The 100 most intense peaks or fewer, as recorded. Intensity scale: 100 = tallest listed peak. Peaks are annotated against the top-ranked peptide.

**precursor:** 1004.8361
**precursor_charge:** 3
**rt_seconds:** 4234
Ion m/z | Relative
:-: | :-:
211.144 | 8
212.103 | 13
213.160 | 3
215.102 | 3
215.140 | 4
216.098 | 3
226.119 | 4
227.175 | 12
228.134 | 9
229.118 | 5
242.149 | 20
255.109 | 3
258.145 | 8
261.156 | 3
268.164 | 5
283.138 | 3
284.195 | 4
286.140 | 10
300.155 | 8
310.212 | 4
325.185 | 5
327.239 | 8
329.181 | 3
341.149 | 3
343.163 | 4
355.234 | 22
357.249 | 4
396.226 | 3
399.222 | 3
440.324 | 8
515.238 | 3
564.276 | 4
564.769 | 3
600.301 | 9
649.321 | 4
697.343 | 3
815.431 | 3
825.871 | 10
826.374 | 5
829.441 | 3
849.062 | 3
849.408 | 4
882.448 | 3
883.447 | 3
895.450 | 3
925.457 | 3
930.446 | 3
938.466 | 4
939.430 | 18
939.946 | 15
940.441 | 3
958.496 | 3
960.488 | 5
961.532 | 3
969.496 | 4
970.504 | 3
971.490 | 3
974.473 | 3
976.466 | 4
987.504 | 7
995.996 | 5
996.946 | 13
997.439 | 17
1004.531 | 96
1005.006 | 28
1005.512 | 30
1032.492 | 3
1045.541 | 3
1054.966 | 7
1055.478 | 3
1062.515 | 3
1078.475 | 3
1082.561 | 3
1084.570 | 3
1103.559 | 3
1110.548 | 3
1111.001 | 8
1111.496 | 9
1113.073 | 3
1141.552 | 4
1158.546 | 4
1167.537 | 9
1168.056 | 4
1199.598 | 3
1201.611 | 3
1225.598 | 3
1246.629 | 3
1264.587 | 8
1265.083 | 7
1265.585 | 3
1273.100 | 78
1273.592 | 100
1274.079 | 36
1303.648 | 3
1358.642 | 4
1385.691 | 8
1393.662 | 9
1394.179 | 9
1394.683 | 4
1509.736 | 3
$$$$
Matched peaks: y14^2 = 825.871; y16^2 +QV = 939.430; y17^2 +D = 996.946; y19^2 +LD = 1111.001; y20^2 +L = 1167.537; y22^2 +PN = 1273.100; y25^2 +AGI = 1393.662; b2 +LL = 227.175; b4 +AG = 355.234; y20-H2O^2 = 1158.546; y22-NH3^2 = 1264.587; a4 = 327.239; internal-LAG = 242.149; internal-GIP = 268.164; internal-IPN = 325.185; internal-DQV = 343.163; y14^2 M+1 = 826.374; y17^2 M+1 = 997.439; y19^2 M+1 = 1111.496; y22-NH3^2 M+1 = 1265.083; y22-NH3^2 M+2 = 1265.585; y22^2 M+1 = 1273.592
Likeliest peptide: LLAGIPNLLDDQVPFGRDESENEEVSR [0.90]
Mods: none
Chemical formula: C129H206N36O47
Calculated monoisotopic mass: 3011.4836 Da
Mass error: +0.9 ppm
Explained intensity: 42%
Bonds covered: 8 of 26
Species: Phaeodactylum tricornutum
Measured neutral mass: 3011.486 Da

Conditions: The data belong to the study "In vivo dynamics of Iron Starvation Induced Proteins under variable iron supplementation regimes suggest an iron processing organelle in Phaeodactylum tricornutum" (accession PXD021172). The sample was taken from Phaeodactylum tricornutum. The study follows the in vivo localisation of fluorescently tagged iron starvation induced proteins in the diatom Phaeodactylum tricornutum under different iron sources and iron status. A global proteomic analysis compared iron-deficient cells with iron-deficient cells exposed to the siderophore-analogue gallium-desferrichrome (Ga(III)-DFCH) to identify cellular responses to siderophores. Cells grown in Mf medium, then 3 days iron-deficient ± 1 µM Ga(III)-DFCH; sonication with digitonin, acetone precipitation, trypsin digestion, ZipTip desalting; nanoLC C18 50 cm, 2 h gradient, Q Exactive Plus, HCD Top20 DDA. Proteins were digested with trypsin. The data come from Q Exactive Plus.